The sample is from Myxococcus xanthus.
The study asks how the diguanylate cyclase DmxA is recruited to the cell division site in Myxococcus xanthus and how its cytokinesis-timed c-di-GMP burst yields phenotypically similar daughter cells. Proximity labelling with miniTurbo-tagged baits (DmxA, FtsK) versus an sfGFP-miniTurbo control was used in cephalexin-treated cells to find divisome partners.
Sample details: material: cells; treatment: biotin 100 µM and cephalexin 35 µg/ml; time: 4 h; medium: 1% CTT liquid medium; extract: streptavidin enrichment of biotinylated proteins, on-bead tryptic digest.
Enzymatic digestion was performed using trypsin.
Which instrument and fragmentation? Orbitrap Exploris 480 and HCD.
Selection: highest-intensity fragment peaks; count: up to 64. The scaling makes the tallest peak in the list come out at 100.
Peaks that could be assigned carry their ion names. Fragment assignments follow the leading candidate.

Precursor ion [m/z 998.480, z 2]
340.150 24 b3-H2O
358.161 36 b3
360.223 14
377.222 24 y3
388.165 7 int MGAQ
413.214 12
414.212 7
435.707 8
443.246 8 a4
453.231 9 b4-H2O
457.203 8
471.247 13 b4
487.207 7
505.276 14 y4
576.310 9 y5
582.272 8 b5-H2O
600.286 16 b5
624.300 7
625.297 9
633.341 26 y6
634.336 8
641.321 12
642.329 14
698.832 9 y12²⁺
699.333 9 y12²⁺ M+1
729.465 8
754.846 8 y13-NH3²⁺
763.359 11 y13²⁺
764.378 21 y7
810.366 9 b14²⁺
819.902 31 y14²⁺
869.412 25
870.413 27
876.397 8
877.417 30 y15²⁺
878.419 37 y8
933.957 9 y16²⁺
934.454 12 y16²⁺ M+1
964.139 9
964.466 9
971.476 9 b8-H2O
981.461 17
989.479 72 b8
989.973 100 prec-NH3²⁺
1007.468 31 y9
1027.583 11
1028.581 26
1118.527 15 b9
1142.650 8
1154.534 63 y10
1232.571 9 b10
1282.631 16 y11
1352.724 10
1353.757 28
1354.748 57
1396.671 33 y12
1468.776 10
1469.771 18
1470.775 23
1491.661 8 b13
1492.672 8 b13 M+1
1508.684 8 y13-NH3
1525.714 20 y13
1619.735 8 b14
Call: EIDLENKFENMGAQMVK - 0.99
Modified residues: none | Chemical formula: C85H138N22O29S2 | Monoisotopic mass: 1994.9441 Da | Intensity explained: 66% | Bond coverage: 14 of 16 | Taxon: Myxococcus xanthus | Neutral mass: 1994.945 Da | Order taken from the database: M15-K17